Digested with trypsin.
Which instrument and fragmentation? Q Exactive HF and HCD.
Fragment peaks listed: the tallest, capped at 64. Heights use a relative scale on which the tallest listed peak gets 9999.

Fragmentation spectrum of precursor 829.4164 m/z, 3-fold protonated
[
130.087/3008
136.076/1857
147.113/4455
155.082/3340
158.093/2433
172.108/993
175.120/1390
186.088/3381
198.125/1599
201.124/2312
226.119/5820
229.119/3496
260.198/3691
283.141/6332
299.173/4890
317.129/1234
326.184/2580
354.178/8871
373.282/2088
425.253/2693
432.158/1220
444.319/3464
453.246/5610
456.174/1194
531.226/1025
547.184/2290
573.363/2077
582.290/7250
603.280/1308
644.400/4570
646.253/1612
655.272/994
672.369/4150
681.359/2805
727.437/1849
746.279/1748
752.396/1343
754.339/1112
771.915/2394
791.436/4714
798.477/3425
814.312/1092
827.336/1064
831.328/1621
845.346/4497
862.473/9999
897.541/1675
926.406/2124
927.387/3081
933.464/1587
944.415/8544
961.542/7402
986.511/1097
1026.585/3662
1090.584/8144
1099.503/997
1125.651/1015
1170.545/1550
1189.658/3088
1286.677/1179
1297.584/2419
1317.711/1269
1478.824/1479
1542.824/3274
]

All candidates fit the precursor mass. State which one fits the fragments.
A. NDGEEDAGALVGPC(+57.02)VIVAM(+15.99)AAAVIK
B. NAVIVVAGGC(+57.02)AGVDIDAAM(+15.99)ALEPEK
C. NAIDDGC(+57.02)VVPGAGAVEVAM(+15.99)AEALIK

NAIDDGC(+57.02)VVPGAGAVEVAM(+15.99)AEALIK (C). Totals of matched b and y ions: 2 for A, 2 for B and 20 for C.

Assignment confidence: 99%
Fragment matches:
* 130.087 = y1-NH3
* 147.113 = y1
* 155.082 = internal PG
* 158.093 = a2
* 186.088 = b2
* 201.124 = internal ID-CO
* 226.119 = internal PGA
* 229.119 = internal ID
* 260.198 = y2
* 283.141 = internal PGAG
* 299.173 = b3
* 317.129 = internal GC(+57.02)V
* 354.178 = internal PGAGA
* 373.282 = y3
* 432.158 = internal DGC(+57.02)V
* 444.319 = y4
* 453.246 = internal PGAGAV
* 573.363 = y5
* 644.400 = y6
* 727.437 = y7-CH4SO
* 746.279 = b7
* 771.915 = y16 2+
* 791.436 = y7
* 798.477 = y8-CH4SO
* 827.336 = b8-H2O
* 845.346 = b8
* 862.473 = y8
* 897.541 = y9-CH4SO
* 926.406 = b9-H2O
* 927.387 = b9-NH3
* 944.415 = b9
* 961.542 = y9
* 1026.585 = y10-CH4SO
* 1090.584 = y10
* 1125.651 = y11-CH4SO
* 1189.658 = y11
* 1297.584 = b14
* 1317.711 = y13
* 1478.824 = y16-CH4SO
* 1542.824 = y16